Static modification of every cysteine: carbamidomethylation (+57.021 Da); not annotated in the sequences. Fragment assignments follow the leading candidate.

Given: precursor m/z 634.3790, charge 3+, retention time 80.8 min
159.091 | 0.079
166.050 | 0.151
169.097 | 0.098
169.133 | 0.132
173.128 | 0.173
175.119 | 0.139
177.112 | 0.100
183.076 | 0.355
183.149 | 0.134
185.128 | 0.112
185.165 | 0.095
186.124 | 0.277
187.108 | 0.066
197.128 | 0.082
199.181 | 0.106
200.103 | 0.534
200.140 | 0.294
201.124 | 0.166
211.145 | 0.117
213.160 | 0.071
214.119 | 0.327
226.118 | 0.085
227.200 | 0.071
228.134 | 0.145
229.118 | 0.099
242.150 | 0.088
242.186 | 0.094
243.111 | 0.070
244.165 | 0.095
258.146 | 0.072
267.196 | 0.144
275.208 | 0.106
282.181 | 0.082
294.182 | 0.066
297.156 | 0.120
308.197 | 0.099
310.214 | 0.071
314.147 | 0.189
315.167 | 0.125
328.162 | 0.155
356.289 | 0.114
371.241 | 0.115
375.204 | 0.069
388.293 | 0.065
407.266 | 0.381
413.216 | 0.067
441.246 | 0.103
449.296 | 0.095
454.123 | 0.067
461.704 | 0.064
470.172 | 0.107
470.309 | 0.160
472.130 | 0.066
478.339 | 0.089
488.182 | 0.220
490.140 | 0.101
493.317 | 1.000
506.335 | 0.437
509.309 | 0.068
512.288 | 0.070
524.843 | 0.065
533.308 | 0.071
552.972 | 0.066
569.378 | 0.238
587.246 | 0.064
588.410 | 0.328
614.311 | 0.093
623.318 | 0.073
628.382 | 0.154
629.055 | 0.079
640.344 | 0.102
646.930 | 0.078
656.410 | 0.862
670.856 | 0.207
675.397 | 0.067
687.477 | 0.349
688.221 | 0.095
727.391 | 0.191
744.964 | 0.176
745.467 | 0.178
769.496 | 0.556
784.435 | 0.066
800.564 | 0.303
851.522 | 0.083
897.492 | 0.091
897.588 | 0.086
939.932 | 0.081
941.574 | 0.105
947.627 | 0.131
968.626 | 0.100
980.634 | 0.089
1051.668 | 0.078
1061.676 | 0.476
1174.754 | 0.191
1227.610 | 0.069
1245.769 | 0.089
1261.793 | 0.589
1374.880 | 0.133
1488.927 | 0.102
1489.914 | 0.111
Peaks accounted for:
183.076  b(2)-NH3+
200.103  b(2)+
275.208  y(2)+
297.156  internal NLS-H2O
314.147  b(3)+
315.167  internal NLS
328.162  internal NVN
375.204  internal INF
388.293  y(3)+
413.216  b(4)+
441.246  internal NVNL
588.410  y(5)+
623.318  b(6)-NH3+
628.382  prec-H2O+++
640.344  b(6)+
687.477  y(6)+
744.964  y(13)++
745.467  y(13)++ isotope
800.564  y(7)+
851.522  y(15)++
947.627  y(8)+
1061.676  y(9)+
1174.754  y(10)+
1261.793  y(11)+
1374.880  y(12)+
1488.927  y(13)+
ID: AQNVNLSINFLVSLLKK [firm]
Modified residues: none; Molecular formula: C87H149N23O24; Monoisotopic mass: 1900.1146 Da; Error: +0.3 ppm; Matched intensity: 33%; Bond coverage: 13 of 16; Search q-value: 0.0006; Protein's organism: Drosophila melanogaster; Neutral mass: 1900.115 Da; Specificity: one end was not made by the enzyme

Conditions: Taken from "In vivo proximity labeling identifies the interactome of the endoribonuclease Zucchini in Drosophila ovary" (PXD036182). The sample material stems from Drosophila melanogaster. Digested with trypsin. The instrument was Orbitrap Eclipse, and the fragmentation method was HCD.